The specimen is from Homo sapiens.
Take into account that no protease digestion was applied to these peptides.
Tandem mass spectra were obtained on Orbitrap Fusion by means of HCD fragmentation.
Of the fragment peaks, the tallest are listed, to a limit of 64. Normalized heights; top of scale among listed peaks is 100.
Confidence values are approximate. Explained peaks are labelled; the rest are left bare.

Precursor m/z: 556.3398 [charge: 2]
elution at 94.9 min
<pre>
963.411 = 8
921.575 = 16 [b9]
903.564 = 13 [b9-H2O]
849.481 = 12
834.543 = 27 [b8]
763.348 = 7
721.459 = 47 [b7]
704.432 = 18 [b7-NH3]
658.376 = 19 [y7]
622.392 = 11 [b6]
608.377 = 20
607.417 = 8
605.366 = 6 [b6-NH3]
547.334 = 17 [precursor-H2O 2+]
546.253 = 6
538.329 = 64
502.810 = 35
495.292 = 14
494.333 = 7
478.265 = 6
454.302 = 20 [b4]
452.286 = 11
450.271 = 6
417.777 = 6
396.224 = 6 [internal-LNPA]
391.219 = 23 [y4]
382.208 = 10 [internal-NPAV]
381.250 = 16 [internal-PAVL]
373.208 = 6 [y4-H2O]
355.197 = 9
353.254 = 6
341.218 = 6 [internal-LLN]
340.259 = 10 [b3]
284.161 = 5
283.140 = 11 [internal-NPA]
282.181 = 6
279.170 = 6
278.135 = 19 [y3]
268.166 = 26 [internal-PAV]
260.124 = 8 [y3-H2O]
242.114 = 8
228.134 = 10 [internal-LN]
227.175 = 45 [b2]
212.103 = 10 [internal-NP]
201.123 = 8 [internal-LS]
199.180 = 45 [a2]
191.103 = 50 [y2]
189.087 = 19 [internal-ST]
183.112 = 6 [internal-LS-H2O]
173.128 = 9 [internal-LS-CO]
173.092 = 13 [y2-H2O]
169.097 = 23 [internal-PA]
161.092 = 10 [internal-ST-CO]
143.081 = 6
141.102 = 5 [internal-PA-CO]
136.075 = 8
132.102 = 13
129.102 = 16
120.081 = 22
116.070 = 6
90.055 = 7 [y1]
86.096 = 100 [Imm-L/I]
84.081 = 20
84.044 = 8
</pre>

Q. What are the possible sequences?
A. LLLNPAVLSTA, almost certain, 99%

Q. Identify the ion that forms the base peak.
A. The peak at m/z 86.096 is assigned to Imm-L/I, which represents the immonium ion of leucine or isoleucine.